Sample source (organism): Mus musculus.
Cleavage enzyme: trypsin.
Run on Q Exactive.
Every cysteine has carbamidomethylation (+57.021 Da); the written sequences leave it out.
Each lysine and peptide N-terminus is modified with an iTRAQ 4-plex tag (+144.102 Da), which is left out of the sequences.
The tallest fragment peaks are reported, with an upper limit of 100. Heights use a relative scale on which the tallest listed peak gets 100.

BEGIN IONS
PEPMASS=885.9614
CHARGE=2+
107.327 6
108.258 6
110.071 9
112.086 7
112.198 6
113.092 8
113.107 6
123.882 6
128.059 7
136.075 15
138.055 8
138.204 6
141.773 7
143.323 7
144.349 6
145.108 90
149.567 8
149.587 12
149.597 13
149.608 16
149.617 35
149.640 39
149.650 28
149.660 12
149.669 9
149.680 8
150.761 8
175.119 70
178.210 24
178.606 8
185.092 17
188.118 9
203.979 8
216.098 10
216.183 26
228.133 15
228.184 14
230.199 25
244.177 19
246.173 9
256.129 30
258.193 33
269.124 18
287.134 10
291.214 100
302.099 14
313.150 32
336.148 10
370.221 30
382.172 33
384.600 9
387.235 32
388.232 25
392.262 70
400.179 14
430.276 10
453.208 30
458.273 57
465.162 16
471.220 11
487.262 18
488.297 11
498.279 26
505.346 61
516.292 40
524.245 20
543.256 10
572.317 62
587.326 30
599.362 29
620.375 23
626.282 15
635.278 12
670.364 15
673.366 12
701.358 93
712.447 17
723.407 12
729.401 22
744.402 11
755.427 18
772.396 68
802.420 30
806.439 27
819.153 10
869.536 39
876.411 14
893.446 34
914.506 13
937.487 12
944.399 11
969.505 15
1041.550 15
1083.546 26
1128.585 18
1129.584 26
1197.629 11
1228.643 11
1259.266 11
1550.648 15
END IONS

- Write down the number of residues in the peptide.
  Residue count: 14.

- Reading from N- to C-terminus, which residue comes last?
  K, that is, lysine.

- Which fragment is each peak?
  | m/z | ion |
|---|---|
| 291.21 | y1 |
| 392.26 | y2 |
| 505.35 | y3 |
| 620.38 | y4 |
| 806.44 | y6 |
| 969.51 | y7 |
| 1083.55 | y8 |
| 244.18 | b1 |
| 388.23 | b3 |
| 516.29 | b4 |
| 587.33 | b5 |
| 802.42 | b7 |
| 370.22 | b3-H2O |
| 498.28 | b4-H2O |
| 670.36 | b6-H2O |
| 216.18 | a1 |
| 488.30 | a4 |
| 269.12 | internal-SQA-H2O |
| 287.13 | internal-SQA |
| 302.10 | internal-GED |
| 465.16 | internal-YGED |
| 136.08 | immonium Y |
| 145.11 | whole tag |

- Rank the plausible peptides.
  VGSQATNYGEDLTK
ID confidence: 99%
Runners-up: -

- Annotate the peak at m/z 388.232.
  Assignment for m/z 388.232: b3, i.e. the first 3 residues (VGS), charge 1+.

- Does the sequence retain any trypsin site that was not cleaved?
  The peptide contains none.

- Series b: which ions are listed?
  b1, b3, b4, b5 and b7.

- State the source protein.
  Reticulocalbin-1 (Rcn1, Q05186), residues 307 to 320.